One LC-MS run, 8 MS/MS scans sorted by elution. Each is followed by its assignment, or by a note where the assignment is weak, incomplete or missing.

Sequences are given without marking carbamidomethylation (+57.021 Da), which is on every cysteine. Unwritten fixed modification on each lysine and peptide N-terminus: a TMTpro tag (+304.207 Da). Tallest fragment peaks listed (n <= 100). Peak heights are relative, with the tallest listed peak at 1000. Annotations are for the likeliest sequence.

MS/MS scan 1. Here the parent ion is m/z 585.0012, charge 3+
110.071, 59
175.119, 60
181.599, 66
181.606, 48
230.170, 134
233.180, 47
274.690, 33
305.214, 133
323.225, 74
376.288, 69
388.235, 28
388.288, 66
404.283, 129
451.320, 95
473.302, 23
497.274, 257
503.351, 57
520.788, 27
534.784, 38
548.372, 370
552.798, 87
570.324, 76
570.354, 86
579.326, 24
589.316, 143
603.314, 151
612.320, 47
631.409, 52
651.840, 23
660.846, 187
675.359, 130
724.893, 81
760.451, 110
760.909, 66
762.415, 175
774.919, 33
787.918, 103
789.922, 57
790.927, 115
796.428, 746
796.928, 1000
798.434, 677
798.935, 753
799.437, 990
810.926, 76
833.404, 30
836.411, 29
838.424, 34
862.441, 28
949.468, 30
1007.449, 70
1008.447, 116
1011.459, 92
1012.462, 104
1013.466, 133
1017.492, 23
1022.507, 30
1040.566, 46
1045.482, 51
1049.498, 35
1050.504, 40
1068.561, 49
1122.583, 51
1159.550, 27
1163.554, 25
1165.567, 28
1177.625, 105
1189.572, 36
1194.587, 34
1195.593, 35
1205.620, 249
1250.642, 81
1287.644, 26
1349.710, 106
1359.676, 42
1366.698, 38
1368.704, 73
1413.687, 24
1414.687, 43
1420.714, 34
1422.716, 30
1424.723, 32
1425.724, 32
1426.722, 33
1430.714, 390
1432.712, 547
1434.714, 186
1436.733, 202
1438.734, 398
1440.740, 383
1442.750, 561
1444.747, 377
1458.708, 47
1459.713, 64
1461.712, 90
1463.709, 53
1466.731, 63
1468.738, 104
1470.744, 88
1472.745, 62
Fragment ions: no assignments
Likeliest peptide: unknown

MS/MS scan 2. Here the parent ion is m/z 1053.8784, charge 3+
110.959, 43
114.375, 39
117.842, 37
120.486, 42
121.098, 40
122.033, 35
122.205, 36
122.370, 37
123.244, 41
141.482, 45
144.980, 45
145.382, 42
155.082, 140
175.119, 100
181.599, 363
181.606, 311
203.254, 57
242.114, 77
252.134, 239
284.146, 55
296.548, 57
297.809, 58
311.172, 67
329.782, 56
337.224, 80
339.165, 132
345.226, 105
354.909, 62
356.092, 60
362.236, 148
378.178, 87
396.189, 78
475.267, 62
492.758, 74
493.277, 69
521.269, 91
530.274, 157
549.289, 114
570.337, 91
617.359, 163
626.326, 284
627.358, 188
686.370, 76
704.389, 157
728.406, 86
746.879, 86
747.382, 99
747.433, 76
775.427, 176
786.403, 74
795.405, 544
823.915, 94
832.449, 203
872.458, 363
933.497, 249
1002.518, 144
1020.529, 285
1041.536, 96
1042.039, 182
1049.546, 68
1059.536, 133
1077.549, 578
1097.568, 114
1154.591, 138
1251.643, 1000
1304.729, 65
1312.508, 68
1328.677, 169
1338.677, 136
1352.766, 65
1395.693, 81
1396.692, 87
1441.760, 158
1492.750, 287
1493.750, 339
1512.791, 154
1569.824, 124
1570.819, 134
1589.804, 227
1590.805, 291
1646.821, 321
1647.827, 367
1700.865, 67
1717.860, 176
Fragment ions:
mz,ion
155.082,internal GP
175.119,y1
242.114,internal SGP
252.134,internal GPP
339.165,internal SGPP
345.226,y3
362.236,b1
396.189,internal PGSPG
493.277,internal PPGLAG
549.289,y11²⁺
570.337,y5
617.359,b4
626.326,y13²⁺
627.358,y6
704.389,b5
728.406,y7
746.879,y16²⁺
747.382,y16²⁺ M+1
747.433,a6
775.427,b6
786.403,y17-H2O²⁺
795.405,y17²⁺
823.915,y18²⁺
832.449,b7
872.458,y9
933.497,b8
1002.518,b9-H2O
1020.529,b9
1041.536,y23²⁺
1042.039,y23²⁺ M+1
1059.536,b10-H2O
1077.549,b10
1097.568,y11
1154.591,y12
1251.643,y13
1328.677,b13
1338.677,y14
1395.693,y15
1396.692,y15 M+1
1441.760,b14
1492.750,y16
1493.750,y16 M+1
1512.791,b15
1569.824,b16
1570.819,b16 M+1
1589.804,y17
1590.805,y17 M+1
1646.821,y18
1647.827,y18 M+1
1717.860,y19
Likeliest peptide: GPTGSAGTSGPPGLAGPPGSPGPQGSTGPQGIR with an M+1 precursor
Estimated probability: 99%

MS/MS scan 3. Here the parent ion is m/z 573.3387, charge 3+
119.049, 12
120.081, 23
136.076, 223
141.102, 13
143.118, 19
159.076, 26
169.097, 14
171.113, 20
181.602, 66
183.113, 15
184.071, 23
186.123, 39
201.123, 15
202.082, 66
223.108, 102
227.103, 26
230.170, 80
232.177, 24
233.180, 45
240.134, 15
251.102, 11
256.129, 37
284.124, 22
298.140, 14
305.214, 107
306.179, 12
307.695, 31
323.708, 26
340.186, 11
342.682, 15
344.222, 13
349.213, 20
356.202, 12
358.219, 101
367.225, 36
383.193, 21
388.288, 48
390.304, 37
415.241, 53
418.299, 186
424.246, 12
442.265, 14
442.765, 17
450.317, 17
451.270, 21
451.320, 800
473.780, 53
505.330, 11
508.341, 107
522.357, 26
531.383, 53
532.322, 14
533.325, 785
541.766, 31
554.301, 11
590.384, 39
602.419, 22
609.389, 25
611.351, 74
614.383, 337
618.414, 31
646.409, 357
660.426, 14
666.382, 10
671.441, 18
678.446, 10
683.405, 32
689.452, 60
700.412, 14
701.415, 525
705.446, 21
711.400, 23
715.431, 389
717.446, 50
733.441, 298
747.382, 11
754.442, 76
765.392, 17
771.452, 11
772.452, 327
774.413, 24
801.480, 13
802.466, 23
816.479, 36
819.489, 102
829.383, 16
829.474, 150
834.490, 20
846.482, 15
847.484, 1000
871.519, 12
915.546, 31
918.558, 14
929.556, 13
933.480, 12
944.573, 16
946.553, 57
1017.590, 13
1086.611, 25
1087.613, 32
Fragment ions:
mz,ion
136.076,immonium Y
143.118,internal VA-CO
159.076,internal AS
171.113,internal VA
183.113,internal LS-H2O
184.071,internal SN-H2O
201.123,internal LS
202.082,internal SN
223.108,internal SY-CO
251.102,internal SY
305.214,tag ion
307.695,y2²⁺
390.304,a1
418.299,b1
451.320,y1
505.330,a2
533.325,b2
614.383,y2
618.414,a3
646.409,b3
683.405,y3-H2O
701.415,y3
705.446,a4
715.431,b4-H2O
733.441,b4
754.442,y4-H2O
772.452,y4
819.489,a5
829.474,b5-H2O
847.484,b5
871.519,y5
918.558,a6
946.553,b6
1017.590,b7
1086.611,b8-H2O
1087.613,b8-H2O M+1
Likeliest peptide: LDLSNVASYK
Estimated probability: 99%

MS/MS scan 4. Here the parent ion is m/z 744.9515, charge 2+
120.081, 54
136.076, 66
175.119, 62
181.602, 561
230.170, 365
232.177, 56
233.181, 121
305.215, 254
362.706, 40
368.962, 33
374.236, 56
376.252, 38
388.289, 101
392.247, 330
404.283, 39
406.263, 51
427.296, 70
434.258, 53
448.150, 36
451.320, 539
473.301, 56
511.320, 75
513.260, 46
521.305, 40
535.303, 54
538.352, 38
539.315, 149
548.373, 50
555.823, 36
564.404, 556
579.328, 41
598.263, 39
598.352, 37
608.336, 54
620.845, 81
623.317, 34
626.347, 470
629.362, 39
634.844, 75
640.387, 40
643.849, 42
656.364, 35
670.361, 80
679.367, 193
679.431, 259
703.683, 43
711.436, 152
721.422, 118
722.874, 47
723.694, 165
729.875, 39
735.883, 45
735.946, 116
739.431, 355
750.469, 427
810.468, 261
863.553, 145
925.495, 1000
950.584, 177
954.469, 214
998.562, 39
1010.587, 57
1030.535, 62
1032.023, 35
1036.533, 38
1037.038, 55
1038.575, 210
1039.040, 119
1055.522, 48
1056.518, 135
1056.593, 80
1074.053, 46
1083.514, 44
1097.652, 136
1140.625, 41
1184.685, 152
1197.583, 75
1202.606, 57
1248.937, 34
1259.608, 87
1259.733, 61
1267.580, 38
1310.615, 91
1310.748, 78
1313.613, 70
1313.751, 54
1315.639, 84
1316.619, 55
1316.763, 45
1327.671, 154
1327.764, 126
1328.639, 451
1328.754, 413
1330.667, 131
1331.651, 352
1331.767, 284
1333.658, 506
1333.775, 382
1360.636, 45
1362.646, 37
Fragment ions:
mz,ion
120.081,immonium F
305.215,tag ion
392.247,b1
451.320,y1
511.320,a2
521.305,b2-H2O
539.315,b2
564.404,y2
598.352,a3
608.336,b3-H2O
626.347,b3
679.431,y3
711.436,a4
721.422,b4-H2O
735.946,p-H2O²⁺
739.431,b4
750.469,y4
810.468,b5
863.553,y5
925.495,b6
950.584,y6
1010.587,a7
1038.575,b7
1097.652,y7
Likeliest peptide: SFSIADLK
Estimated probability: 99%

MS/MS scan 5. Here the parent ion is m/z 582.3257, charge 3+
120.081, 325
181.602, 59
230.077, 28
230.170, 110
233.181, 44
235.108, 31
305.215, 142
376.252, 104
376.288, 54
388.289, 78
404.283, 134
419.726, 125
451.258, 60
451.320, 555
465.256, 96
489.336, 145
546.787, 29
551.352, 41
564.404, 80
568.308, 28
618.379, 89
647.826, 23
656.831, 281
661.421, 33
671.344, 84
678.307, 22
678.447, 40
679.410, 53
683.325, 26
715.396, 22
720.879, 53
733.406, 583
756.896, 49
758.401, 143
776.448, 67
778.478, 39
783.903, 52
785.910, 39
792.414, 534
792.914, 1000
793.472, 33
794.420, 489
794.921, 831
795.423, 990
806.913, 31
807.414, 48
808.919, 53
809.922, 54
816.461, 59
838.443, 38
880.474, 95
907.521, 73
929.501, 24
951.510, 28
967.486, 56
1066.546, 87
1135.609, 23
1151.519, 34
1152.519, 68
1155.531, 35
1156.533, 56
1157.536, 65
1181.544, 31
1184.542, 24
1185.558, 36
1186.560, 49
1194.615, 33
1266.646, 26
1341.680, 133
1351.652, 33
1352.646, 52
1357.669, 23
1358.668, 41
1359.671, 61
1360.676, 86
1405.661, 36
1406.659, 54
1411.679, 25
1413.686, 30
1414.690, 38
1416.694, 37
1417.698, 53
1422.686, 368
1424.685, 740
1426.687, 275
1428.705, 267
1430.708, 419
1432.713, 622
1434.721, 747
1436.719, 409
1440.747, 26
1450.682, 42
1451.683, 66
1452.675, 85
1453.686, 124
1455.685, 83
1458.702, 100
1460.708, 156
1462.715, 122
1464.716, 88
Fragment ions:
mz,ion
120.081,immonium F
305.215,tag ion
376.288,a1
404.283,b1
451.320,y1
551.352,b2
671.344,y8²⁺
679.410,b3
778.478,b4
816.461,y4
929.501,b5
967.486,y5
1066.546,y6
1194.615,y7
1341.680,y8
Likeliest peptide: VFQVEYAMK with a sodium ion in place of a proton (+21.982 Da) (unlocalised)
Estimated probability: 40%

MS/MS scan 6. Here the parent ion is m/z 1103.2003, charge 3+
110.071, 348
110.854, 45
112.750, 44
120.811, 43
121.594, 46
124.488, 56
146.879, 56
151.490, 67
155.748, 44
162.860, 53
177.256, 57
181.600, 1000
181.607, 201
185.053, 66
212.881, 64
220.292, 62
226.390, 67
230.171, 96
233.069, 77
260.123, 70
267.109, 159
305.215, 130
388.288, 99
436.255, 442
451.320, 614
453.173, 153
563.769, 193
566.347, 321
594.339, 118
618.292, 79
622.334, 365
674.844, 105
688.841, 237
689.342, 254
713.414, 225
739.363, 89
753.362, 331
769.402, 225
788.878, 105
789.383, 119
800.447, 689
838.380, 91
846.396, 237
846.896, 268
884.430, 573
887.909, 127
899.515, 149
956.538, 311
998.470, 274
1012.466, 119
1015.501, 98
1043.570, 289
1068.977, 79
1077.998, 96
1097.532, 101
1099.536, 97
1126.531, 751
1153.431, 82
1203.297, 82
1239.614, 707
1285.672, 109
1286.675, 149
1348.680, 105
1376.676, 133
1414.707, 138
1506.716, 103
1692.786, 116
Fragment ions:
mz,ion
110.071,immonium H
267.109,internal HE
305.215,tag ion
436.255,b1
451.320,y1
453.173,internal HEAD
566.347,y2
594.339,a2
622.334,b2
688.841,b8²⁺
689.342,b8²⁺ M+1
713.414,y3
753.362,b9²⁺
769.402,b3
788.878,b10²⁺
789.383,b10²⁺ M+1
800.447,y4
846.396,b11²⁺
846.896,b11²⁺ M+1
884.430,b4
887.909,b12-H2O²⁺
899.515,y5
956.538,y6
998.470,b5
1043.570,y7
1068.977,b15²⁺
1097.532,p-NH3³⁺
1126.531,b6
1239.614,b7
1285.672,y9
1286.675,y9 M+1
1348.680,a8
1376.676,b8
1414.707,y10
Likeliest peptide: MWFDNQIHEADTTENQSGVSFDK
Estimated probability: 99%

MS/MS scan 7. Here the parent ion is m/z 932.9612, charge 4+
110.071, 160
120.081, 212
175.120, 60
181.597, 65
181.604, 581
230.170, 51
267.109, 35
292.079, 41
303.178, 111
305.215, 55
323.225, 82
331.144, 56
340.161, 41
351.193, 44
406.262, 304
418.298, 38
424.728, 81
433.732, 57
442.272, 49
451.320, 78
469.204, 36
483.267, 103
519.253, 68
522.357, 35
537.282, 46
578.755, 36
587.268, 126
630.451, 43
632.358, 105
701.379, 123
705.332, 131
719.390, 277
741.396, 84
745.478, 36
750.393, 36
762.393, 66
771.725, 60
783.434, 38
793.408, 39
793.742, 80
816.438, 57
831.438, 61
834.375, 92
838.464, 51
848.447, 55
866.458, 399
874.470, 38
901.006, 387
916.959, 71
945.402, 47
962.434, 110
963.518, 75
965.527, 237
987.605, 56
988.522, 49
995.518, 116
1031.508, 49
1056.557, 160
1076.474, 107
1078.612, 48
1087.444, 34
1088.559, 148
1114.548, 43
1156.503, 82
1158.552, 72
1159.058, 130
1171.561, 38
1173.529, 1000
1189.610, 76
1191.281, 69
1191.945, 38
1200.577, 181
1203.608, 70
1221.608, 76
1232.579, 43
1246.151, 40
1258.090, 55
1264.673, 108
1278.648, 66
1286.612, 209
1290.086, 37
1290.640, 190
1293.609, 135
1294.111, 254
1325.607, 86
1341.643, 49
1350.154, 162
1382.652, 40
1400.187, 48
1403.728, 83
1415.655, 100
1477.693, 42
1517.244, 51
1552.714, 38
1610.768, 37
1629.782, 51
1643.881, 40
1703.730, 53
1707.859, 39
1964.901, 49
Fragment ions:
mz,ion
110.071,immonium H
120.081,immonium F
175.120,y1
267.109,internal HE
303.178,y2
305.215,tag ion
340.161,internal PNQ
406.262,b1
469.204,internal PNQE
519.253,y4
578.755,y9-NH3²⁺
587.268,y9²⁺
632.358,b3
701.379,b4-H2O
705.332,y5
719.390,b4
771.725,b17³⁺
834.375,y6
838.464,a5
848.447,b5-H2O
866.458,b5
945.402,y7-NH3
962.434,y7
965.527,b6
995.518,b15²⁺
1076.474,y8
1078.612,b7
1088.559,b16²⁺
1156.503,y9-NH3
1159.058,y18²⁺
1173.529,y9
1200.577,y19-CH4SO²⁺
1221.608,b18²⁺
1232.579,y19²⁺
1258.090,y20-CH4SO²⁺
1264.673,b9
1286.612,y10
1290.086,y20²⁺
1293.609,y21-CH4SO²⁺
1294.111,y21-CH4SO²⁺ M+1
1325.607,y21²⁺
1415.655,y11
1552.714,y12
1964.901,y15
Likeliest peptide: TPESFVLADM(+15.99)PVRPEWHELPNQEWSEQR with an M+1 precursor
Estimated probability: 98%

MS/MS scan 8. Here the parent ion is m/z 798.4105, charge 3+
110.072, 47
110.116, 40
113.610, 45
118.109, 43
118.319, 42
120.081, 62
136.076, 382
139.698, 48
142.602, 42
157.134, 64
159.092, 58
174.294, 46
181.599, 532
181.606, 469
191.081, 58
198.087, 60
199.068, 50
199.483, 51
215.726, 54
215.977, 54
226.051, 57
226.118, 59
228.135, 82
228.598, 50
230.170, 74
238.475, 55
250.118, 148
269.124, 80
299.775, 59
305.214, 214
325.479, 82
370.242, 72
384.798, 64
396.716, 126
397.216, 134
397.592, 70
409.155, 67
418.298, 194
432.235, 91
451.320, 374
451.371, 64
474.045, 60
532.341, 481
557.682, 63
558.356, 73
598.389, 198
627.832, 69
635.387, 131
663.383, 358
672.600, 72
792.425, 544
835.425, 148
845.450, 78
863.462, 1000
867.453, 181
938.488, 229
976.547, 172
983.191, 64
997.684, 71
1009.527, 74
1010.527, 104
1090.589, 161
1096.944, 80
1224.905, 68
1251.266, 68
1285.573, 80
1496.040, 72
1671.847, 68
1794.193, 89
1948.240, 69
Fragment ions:
mz,ion
120.081,immonium F
136.076,immonium Y
228.135,internal IN
305.214,tag ion
409.155,internal NYM
418.298,b1
451.320,y1
532.341,b2
598.389,y2
635.387,a3
663.383,b3
792.425,b4
845.450,b5-H2O
863.462,b5
867.453,y5
938.488,y6
976.547,b6
1009.527,y7
1090.589,b7
Likeliest peptide: LNMEAINYMAAD(-18.01)GDFK
Estimated probability: 50%
Not ruled out: LNMEAINYMAADGD(-18.01)FK, probability 35%
Same sequence; the site is what is uncertain.

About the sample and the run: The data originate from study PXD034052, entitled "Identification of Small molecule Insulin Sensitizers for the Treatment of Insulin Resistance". In terms of species, the sample is from Mus musculus. The proteins underwent trypsin digestion. The spectra come from Orbitrap Eclipse, and fragmentation was by HCD.